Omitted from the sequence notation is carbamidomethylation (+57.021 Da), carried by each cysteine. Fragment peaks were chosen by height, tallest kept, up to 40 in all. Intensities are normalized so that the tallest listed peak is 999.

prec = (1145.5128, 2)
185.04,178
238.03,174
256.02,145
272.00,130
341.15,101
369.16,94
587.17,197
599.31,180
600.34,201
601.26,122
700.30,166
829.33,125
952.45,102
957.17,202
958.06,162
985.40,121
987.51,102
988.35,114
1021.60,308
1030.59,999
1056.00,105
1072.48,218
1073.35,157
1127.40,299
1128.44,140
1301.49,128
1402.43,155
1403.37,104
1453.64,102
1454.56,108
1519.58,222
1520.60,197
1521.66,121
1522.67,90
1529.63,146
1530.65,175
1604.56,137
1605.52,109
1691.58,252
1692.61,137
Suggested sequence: ETPGTLSSDTNDSGVELGEESR(+10.01) (prob. 99%)
Chemical formula: C84[13C]6H146N22[15N]4O43
Error: -0.4 ppm
Intensity explained: 54%
Neutral mass: 2289.011 Da
Identified fragments: {"1030.59": "y20++", "1021.60": "y20-H2O++", "1691.58": "y16+", "1072.48": "y10+", "587.17": "y5+", "599.31": "b6+", "185.04": "y1+", "700.30": "y6+", "1073.35": "y10+ isotope", "1402.43": "y13+", "1692.61": "y16+ isotope", "1604.56": "y15+", "272.00": "y2+", "1301.49": "y12+", "829.33": "y7+", "985.40": "y9+", "1605.52": "y15+ isotope", "1403.37": "y13+ isotope"}

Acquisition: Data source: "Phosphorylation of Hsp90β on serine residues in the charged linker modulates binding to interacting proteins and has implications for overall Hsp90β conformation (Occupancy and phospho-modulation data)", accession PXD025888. The sample was obtained from Homo sapiens. Source instrument: Orbitrap Fusion. MS2 resolution: low (0.5 m/z tolerance).